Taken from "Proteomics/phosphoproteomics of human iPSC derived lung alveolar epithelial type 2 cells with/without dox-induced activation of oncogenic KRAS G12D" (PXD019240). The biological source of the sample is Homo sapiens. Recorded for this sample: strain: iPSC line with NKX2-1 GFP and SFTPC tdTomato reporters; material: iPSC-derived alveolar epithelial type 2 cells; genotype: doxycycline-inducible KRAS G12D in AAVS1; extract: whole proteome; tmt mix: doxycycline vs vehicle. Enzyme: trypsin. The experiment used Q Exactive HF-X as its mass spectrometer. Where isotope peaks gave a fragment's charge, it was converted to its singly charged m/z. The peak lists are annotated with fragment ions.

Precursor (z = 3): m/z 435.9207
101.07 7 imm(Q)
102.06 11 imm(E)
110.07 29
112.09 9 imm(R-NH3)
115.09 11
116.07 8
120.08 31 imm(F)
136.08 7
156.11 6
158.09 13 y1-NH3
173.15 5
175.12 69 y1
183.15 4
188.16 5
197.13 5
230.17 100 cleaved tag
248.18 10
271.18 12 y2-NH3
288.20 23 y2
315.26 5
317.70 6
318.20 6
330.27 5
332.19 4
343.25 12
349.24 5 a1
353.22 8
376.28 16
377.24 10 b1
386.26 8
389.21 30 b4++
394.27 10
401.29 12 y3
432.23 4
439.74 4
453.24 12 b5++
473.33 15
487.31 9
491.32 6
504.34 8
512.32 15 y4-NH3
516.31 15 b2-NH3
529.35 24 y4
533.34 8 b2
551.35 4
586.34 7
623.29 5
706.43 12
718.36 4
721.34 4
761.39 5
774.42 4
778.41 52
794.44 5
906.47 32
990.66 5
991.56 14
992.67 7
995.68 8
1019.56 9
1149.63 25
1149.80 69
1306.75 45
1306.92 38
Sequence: [TMT6plex]-FREDQIIR
P(correct): 99%
PTMs: a TMT 6/10/11-plex tag on the N-terminus
Calculated mass: 1304.7404 Da
Precursor error: -0.1 ppm
Matched intensity: 42%
Bonds covered: 6 of 7
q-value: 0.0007
Neutral mass: 1304.740 Da
Order not shown by the fragments: E3-D4